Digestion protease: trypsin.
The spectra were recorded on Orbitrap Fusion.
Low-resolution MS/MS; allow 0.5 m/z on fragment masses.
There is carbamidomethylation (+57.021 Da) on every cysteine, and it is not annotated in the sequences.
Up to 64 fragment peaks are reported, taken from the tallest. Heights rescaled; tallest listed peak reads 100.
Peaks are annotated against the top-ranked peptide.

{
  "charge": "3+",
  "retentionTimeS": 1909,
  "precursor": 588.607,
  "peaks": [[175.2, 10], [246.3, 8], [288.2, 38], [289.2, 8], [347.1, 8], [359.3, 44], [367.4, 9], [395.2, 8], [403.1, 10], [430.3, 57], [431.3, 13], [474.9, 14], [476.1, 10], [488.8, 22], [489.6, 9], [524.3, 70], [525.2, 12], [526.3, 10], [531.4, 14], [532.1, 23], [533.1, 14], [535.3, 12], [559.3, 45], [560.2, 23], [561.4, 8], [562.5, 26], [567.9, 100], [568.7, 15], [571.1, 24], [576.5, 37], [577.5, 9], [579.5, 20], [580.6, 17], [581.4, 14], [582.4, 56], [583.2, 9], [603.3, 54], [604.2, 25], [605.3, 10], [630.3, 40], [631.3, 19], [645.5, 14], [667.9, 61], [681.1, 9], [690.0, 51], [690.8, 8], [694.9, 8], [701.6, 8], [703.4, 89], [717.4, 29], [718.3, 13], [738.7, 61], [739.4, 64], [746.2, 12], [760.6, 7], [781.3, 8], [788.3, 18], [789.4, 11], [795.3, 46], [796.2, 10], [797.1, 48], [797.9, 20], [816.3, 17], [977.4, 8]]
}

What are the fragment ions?
b10²⁺ 567.9
b13²⁺ 703.4
y10²⁺ 524.3
b12²⁺ 667.9
b14²⁺ 738.7
y4 430.3
b11²⁺ 603.3
b15²⁺ 795.3
y5 559.3
y3 359.3
y6 630.3
y2 288.2
b6 717.4
b9²⁺ 532.1
y9²⁺ 488.8
y6 13C 631.3
b7 788.3
y8 816.3
b8²⁺ 474.9
y4 13C 431.3
b6 13C 718.3
b7 13C 789.4
y1 175.2
y7 701.6

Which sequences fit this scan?
* DNM[+15.9949]VQIACDAAEAAIR (confidence 0.99)

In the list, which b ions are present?
b6, b7, b8, b9, b10, b11, b12, b13, b14 and b15.

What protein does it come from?
Propanediol dehydratase (pduC, A0AAC9QSZ4), residues 149 to 164.